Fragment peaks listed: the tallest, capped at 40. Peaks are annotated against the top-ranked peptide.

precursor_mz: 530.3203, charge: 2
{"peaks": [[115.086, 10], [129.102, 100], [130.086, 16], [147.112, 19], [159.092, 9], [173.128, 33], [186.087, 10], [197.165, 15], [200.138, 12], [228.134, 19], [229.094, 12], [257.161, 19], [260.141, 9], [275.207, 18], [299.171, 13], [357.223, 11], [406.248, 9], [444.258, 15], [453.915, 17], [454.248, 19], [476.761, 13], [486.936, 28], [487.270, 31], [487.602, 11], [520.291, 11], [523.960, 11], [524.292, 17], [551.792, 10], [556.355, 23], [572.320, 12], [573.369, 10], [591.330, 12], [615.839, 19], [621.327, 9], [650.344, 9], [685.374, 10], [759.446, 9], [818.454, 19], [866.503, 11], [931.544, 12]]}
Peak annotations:
- 147.112: y(1) +K
- 275.207: y(2) +K
- 406.248: y(3) +M
- 520.291: y(4) +N
- 591.330: y(5) +A
- 818.454: y(7) +NI
- 931.544: y(8) +L
- 129.102: y(1)-H2O
- 130.086: y(1)-NH3
Putative IDs:
#1 KLNIANMKK: 99%
Modifications: none; Intensity explained: 32%; Bonds covered: 7 of 8; Taxon: Homo sapiens; Order not fixed by the main ion series: N3-I4

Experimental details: The sample originates from Homo sapiens. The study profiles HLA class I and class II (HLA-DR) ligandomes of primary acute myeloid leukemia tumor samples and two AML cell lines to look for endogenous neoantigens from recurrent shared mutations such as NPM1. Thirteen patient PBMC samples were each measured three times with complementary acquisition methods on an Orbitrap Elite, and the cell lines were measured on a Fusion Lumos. Recorded for this sample: material: peripheral blood mononuclear cells; clinical group: acute myeloid leukemia; extract: HLA-bound peptides (immunoprecipitation). No protease step here; the peptides were measured undigested. Ions fragmented via HCD.